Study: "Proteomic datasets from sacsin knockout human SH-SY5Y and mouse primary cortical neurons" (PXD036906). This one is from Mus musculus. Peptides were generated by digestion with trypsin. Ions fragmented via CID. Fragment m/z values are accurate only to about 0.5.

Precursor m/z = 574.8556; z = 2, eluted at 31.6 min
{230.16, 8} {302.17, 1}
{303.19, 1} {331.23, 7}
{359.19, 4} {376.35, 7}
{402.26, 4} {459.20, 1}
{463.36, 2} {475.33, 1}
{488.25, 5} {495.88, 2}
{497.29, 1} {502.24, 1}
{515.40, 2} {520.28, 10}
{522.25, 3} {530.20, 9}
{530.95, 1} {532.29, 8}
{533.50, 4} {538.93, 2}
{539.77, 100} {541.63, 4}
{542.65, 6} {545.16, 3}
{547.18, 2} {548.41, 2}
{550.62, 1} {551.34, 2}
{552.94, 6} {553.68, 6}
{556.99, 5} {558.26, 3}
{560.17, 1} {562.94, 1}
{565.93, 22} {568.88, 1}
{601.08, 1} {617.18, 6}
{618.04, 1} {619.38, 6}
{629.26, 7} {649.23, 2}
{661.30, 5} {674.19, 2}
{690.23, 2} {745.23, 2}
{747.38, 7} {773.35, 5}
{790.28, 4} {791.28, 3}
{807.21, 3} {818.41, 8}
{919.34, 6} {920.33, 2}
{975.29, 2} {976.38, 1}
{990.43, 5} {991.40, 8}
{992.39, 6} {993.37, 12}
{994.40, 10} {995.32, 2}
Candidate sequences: {"(tmt)-TAGAVGSK(tmt)": 0.99}
Chemical formula: C44[13C]8H91N11[15N]2O15
Precursor error: -0.0 ppm
Explained intensity: 26%
Cleavages seen: 5 of 7
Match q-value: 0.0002
Source protein: CUB and sushi domain-containing protein 1 (Csmd1, Q923L3)
Protein positions: 2447-2454
Taxon: Mus musculus
Peaks accounted for: 331.23 [b1], 359.19 [y1-NH3], 376.35 [y1], 402.26 [b2], 520.28 [y3], 530.20 [b4], 565.93 [p-H2O²⁺], 619.38 [y4], 629.26 [b5], 747.38 [y6], 773.35 [b7], 818.41 [y7]